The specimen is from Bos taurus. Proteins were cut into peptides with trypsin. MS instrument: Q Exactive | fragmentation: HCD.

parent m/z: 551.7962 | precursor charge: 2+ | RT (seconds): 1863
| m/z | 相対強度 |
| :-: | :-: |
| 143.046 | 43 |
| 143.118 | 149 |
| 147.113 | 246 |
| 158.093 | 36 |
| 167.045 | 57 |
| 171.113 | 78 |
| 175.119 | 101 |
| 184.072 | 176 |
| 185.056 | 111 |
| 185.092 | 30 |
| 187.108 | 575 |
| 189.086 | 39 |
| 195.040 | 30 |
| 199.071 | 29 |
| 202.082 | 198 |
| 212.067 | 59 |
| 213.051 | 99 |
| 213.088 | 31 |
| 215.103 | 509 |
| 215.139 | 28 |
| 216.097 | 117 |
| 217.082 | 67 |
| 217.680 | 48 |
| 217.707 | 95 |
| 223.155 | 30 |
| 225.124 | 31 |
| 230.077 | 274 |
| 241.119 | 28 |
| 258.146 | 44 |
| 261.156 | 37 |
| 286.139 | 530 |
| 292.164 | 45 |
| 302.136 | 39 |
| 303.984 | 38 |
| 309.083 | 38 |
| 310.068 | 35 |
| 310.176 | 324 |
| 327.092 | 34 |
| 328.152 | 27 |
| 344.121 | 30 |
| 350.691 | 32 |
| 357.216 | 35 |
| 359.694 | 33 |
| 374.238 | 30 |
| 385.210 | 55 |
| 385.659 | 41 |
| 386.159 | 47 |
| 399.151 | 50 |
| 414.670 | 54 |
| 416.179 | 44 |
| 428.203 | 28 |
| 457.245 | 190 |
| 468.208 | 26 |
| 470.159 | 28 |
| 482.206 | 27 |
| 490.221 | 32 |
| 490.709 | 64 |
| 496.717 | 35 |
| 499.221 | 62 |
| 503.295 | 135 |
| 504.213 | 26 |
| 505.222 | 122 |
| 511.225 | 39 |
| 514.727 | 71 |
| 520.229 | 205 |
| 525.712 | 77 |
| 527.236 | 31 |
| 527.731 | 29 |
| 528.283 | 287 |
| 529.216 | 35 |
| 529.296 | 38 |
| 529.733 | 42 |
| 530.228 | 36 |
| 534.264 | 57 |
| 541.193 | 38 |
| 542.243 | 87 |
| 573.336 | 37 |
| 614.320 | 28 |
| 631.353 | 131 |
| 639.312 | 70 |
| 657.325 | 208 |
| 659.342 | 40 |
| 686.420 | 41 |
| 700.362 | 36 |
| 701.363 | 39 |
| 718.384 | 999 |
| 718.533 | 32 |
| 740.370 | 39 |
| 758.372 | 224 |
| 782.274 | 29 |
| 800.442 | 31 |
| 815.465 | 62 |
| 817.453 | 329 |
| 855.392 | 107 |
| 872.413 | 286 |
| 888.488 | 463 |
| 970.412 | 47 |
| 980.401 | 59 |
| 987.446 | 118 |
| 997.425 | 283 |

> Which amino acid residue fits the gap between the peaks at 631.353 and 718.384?
Delta = 87.031; match: serine (S) (residue mass 87.032).

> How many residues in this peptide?
10 amino acid residues.

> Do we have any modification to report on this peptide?
No, none to report.

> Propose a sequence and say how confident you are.
#1 DVAVSQSQLR [99%]

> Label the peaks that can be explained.
| m/z | ion |
|---|---|
| 158.093 | y1-NH3 |
| 175.119 | y1 |
| 187.108 | a2 |
| 215.103 | b2 |
| 258.146 | a3 |
| 286.139 | b3 |
| 350.691 | y6-H2O²⁺ |
| 357.216 | a4 |
| 359.694 | y6²⁺ |
| 385.210 | b4 |
| 503.295 | y4 |
| 614.320 | y5-NH3 |
| 631.353 | y5 |
| 701.363 | y6-NH3 |
| 718.384 | y6 |
| 817.453 | y7 |
| 888.488 | y8 |
Looks chimeric with: NDNTEAFYK (2+, m/z 551.25): y1 147.113, b2 230.077, y2 310.176, b3 344.121, y3 457.245, y4 528.283, y5 657.325, y6 758.372, y7 872.413, y8 987.446